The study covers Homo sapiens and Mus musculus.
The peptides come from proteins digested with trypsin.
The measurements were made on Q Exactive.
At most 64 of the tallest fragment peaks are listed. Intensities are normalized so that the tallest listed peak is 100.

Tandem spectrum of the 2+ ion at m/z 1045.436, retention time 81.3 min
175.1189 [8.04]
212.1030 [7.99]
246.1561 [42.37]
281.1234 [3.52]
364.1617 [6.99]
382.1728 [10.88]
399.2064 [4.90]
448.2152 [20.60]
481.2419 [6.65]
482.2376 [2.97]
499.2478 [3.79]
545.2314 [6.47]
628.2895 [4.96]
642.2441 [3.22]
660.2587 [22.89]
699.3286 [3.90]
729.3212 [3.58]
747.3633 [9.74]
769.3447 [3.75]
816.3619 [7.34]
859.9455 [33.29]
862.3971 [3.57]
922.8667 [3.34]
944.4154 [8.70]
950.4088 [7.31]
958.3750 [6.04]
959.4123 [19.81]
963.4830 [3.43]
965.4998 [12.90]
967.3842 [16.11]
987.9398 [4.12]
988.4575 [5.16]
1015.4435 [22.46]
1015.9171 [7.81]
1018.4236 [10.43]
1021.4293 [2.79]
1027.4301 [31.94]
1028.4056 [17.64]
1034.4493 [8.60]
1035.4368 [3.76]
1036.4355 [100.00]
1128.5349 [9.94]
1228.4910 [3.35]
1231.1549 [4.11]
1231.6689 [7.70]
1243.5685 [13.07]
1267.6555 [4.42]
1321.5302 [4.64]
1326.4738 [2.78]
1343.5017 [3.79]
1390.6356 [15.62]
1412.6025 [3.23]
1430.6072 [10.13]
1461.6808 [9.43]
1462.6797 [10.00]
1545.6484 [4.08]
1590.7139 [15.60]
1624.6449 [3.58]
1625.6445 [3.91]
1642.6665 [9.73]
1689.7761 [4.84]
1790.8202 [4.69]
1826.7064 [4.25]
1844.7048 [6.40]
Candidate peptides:
  GDRSEDFGVNEDLADSDAR plus a sodium ion in place of a proton (+21.982 Da), site not determined (prob. 40%)
Measured neutral mass: 2088.857 Da
Ion assignments: precursor-H2O^2 = 1036.44, y2 = 246.16, b6 = 660.26, y4 = 448.22, y17^2 = 959.41, y13 = 1430.61, y7 = 747.36, b15 = 1642.67, y1 = 175.12, y17-H2O^2 = 950.41, b5 = 545.23, b17 = 1844.70, b18^2 = 958.38, b17-H2O = 1826.71, y14 = 1545.65, b15-NH3 = 1625.64, b12 = 1343.50, b15-H2O = 1624.64, y8 = 862.40, b11 = 1228.49, b17^2 = 922.87, y13-H2O = 1412.60, b6-H2O = 642.24, b12-NH3 = 1326.47